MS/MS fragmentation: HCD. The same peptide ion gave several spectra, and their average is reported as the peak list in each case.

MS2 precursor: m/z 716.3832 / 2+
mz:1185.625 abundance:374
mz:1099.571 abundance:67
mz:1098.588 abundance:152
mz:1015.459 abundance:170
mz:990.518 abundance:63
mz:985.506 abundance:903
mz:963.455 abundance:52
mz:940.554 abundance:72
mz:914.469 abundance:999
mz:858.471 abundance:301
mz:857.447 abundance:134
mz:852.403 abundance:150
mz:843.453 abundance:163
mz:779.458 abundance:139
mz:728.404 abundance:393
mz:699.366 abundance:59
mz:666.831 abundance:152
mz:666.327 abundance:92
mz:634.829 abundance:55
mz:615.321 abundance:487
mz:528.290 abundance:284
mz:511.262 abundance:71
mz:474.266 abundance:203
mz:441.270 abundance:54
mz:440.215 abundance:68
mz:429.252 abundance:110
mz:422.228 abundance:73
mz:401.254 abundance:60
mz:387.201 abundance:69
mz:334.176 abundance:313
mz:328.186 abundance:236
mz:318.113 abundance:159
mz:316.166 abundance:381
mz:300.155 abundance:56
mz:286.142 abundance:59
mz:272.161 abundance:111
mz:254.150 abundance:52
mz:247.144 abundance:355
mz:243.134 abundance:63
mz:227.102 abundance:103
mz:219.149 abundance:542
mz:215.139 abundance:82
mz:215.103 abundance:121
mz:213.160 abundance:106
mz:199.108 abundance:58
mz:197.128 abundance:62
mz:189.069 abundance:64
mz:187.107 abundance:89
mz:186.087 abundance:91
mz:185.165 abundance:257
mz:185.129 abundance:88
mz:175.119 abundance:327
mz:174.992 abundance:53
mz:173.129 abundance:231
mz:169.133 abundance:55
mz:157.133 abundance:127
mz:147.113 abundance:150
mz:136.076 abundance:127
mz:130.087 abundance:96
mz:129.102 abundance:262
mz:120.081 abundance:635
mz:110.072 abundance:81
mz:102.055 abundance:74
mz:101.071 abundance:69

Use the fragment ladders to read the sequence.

Neutral mass 1430.752 Da (precursor m/z 716.3832, 2+).

y ladder, starting at 19.018 for water plus a proton, read from the C-terminus:
y1 175.119: +156.101 = R
y? 528.290: +353.171 = unidentified residues
y? 615.321: +87.031 = S
y? 728.404: +113.083 = L/I
y? 857.447: +129.043 = E
y? 914.469: +57.022 = G
y? 985.506: +71.037 = A
y? 1098.588: +113.082 = L/I
y? 1185.625: +87.037 = S
From the final y ion to the whole peptide (MH+): 246.13 = a mass that would fit F + V

Start at 1.007 (a proton) and follow the b series from the N-terminus:
b2 247.144: +246.137 = a mass that would fit F + V
b3 334.176: +87.032 = S

So far the sequence reads [246.137]SLAGELS[353.171]R, with masses in place of the unread parts. L = Leu or Ile.

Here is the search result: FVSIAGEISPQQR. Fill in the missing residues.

246.137 Da is FV, whose residues add up to 246.137.
353.171 Da is PQQ, whose residues add up to 353.170.
The whole peptide comes to 1430.752 Da, against 1430.752 measured.

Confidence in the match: almost certain
Fragment matches:
m/z 101.071: imm. Q
m/z 102.055: imm. E
m/z 120.081: imm. F
m/z 157.133: int. IA-CO
m/z 175.119: y1
m/z 185.129: int. IA
m/z 187.107: int. VS
m/z 215.139: int. EI-CO
m/z 219.149: a2
m/z 243.134: int. EI
m/z 247.144: b2
m/z 254.150: int. SIA-H2O
m/z 272.161: int. SIA
m/z 300.155: int. GEI
m/z 316.166: b3-H2O
m/z 334.176: b3
m/z 429.252: b4-H2O
m/z 511.262: y4-NH3
m/z 528.290: y4
m/z 615.321: y5
m/z 728.404: y6
m/z 857.447: y7
m/z 914.469: y8
m/z 985.506: y9
m/z 1098.588: y10
m/z 1185.625: y11